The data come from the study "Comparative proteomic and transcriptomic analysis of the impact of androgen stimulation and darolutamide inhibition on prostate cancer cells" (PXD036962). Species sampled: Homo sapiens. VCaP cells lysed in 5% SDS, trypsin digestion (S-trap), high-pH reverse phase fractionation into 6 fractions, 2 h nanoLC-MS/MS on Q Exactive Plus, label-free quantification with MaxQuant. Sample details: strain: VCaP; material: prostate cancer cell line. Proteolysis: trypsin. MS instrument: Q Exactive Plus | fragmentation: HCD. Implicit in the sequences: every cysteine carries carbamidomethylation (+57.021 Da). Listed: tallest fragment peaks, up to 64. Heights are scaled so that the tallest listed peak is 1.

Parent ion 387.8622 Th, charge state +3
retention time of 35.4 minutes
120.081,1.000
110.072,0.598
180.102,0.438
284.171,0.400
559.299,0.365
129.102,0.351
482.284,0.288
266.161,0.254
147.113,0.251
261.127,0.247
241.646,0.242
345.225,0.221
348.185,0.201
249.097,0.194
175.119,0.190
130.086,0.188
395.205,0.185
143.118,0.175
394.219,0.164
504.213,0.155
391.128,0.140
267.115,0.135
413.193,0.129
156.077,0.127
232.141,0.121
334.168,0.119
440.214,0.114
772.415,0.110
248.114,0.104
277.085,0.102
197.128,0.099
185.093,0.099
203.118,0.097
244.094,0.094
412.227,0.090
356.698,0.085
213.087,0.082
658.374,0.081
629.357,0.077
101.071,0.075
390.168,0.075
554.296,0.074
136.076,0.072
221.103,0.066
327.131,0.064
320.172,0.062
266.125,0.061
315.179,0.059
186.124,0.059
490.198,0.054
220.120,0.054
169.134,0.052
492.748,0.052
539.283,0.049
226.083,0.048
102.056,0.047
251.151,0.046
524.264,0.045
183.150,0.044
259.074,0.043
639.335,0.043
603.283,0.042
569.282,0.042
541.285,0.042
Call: IM[+15.9949]ENVFQHK
Est. probability: 99%
Chemical formula: C51H80N14O15S | Monoisotopic mass: 1160.5648 Da | Share of listed intensity explained: 56% | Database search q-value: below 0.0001 | From protein: Terminal uridylyltransferase 7 (TUT7, Q5VYS8) | Position in protein: 322-330 | Measured neutral mass: 1160.565 Da
Fragment annotation:
imm(Q) 101.071
imm(E) 102.056
imm(H) 110.072
imm(F) 120.081
y(1)-H2O 129.102
y(1)-NH3 130.086
y(1) 147.113
b(2)-CH4SO 197.128
b(2) 261.127
y(2)-H2O 266.161
y(2) 284.171
b(3) 390.168
internal M[+15.9949]EN 391.128
y(3)-H2O 394.219
y(3)-NH3 395.205
y(3) 412.227
internal FQH 413.193
b(4)-CH4SO 440.214
internal M[+15.9949]ENV 490.198
b(4) 504.213
b(5)-CH4SO 539.283
y(4)-H2O 541.285
y(4) 559.299
b(5) 603.283
y(5) 658.374
y(6) 772.415